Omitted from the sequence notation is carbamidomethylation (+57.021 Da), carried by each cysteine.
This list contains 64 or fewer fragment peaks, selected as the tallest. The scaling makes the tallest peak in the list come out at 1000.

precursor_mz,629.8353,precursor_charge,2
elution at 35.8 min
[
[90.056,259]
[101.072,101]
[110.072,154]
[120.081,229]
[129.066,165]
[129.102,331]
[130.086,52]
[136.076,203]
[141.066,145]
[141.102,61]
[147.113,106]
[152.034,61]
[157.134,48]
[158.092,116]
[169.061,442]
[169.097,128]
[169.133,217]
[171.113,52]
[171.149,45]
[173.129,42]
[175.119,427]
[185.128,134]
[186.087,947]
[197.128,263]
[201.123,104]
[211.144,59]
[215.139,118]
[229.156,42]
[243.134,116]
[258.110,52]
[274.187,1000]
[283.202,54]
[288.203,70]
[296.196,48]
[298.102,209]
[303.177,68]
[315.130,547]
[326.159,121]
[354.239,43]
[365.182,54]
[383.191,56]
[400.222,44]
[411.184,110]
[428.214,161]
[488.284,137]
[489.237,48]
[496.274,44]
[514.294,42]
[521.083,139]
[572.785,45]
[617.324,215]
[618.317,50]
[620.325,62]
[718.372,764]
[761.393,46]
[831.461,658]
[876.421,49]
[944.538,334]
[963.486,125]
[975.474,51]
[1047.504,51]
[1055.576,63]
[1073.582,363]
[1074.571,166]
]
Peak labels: {"175.119": "y(1)", "274.187": "y(2)", "488.284": "y(4)", "617.324": "y(5)", "718.372": "y(6)", "831.461": "y(7)", "944.538": "y(8)", "1073.582": "y(9)", "186.087": "b(2)", "315.130": "b(3)", "428.214": "b(4)", "1055.576": "y(9)-H2O", "169.061": "b(2)-NH3", "298.102": "b(3)-NH3", "411.184": "b(4)-NH3", "158.092": "a(2)", "400.222": "a(4)", "197.128": "internal LT-H2O", "215.139": "internal LT", "243.134": "internal EL", "258.110": "internal QE", "101.072": "Imm-Q"}
Possible peptides:
- GQELLTEVDVR	0.99
Chemical formula: C53H91N15O20 | Calculated monoisotopic mass: 1257.6565 Da | Bond coverage: 8 of 10 | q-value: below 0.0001 | Protein match: Lipoprotein (MXAN_5848, Q1D038) | Protein positions: 141-151 | Observed mass: 1257.656 Da

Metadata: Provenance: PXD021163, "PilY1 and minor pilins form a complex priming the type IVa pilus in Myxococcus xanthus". The sample analysed here came from Myxococcus xanthus DK 1622. Experimental condition: strain: DK1622 derivative. Proteins were subjected to digestion with trypsin. Acquisition instrument: Q Exactive.